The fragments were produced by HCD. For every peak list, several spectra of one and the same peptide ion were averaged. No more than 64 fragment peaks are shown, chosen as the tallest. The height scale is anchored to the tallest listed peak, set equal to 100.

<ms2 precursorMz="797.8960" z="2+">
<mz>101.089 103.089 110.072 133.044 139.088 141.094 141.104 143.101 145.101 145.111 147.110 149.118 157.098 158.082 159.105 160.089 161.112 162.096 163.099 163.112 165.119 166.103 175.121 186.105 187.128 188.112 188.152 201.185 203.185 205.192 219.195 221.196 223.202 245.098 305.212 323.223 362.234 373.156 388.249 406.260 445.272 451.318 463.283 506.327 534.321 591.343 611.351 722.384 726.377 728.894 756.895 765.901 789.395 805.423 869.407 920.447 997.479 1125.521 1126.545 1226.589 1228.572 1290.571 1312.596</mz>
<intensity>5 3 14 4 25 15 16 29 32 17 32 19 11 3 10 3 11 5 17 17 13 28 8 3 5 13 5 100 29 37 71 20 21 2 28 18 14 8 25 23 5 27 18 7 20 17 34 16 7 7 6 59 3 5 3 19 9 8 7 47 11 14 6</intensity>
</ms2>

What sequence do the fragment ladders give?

Neutral mass 1593.777 Da (precursor m/z 797.8960, 2+).

We read the y series from the C-terminus, starting from water plus a proton (19.018):
y1 451.318: +432.300 = K(+304.21)
y 611.351: +160.033 = a gap consistent with C + G
y 726.377: +115.026 = D
Beyond the last y ion, up to the whole peptide (MH+): 868.41 = an open gap

b ions: N-terminus first, starting mass one proton (1.007):
b1 406.260: +405.253 = T with the terminal +304.21
b2 463.283: +57.023 = G
b3 534.321: +71.038 = A
b4 591.343: +57.022 = G
b5 722.384: +131.041 = M

Across the two ladders, b 722.384 to the complement of y 726.377: 147.03 = M(+15.99)

Combined: (itraq8)-TGAGMM(ox)D{160.033}K(itraq8). These steps give only the mass of each gap.

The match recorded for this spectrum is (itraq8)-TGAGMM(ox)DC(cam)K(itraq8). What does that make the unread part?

160.033 = C(cam) (calculated 160.031)
The peptide's calculated mass is 1593.777 Da.

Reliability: fairly confident, 95%
Annotated peaks: precursor-CH4SO(2+) 765.901, y2 611.351, intact tag 305.212, y1 451.318, b1 406.260, b3 534.321, b7-CH4SO 920.447, b2 463.283, b4 591.343, b5 722.384, y6-CH4SO 997.479, a3 506.327, y3 726.377, b6-CH4SO 805.423, b2-H2O 445.272, Imm-C(cam) 133.044